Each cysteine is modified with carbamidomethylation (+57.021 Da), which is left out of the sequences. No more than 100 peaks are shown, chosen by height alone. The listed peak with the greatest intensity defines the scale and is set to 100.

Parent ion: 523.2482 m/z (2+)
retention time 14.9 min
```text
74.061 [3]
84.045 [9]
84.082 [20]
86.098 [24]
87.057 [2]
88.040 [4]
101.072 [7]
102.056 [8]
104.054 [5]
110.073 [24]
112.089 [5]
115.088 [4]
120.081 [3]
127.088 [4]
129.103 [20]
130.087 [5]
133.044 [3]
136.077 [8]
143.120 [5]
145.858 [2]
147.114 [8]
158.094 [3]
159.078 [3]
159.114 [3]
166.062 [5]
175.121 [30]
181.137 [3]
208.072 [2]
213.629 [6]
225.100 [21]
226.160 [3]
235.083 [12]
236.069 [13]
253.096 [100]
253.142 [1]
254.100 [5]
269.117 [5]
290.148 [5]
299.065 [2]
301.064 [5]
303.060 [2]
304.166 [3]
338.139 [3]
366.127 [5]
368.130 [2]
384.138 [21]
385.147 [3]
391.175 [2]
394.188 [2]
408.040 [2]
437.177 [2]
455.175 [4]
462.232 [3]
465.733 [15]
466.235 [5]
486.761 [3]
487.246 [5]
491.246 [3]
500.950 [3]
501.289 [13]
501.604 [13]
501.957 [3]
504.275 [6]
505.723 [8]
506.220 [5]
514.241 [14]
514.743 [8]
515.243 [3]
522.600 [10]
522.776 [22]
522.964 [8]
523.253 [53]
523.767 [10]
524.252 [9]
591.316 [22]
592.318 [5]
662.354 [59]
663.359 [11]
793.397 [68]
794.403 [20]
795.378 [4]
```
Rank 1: DHMASSIER (prob. 99%)
Theoretical neutral mass: 1044.4658 Da; Precursor mass error: +15.3 ppm; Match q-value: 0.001; Species: Homo sapiens
Fragment ions:
ion	m/z
immonium E-H2O	84.045
immonium L/I	86.098
a1	88.040
immonium E	102.056
immonium M	104.054
immonium H	110.073
immonium R-NH3	112.089
y1-NH3	158.094
internal AS	159.078
y1	175.121
a2	225.100
b2-H2O	235.083
b2	253.096
b2 M+1	254.100
y2	304.166
b3-H2O	366.127
b3	384.138
b4	455.175
y8++	465.733
y8++ M+1	466.235
prec-H2O++	514.241
prec-H2O++ M+1	514.743
prec-H2O++ M+2	515.243
y5	591.316
y5 M+1	592.318
y6	662.354
y6 M+1	663.359
y7	793.397
y7 M+1	794.403

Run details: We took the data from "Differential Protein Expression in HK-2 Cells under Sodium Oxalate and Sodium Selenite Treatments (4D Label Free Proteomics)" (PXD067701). The sample analysed here came from Homo sapiens. Proteins were cut into peptides with trypsin. Instrument = Q Exactive; fragmentation = HCD.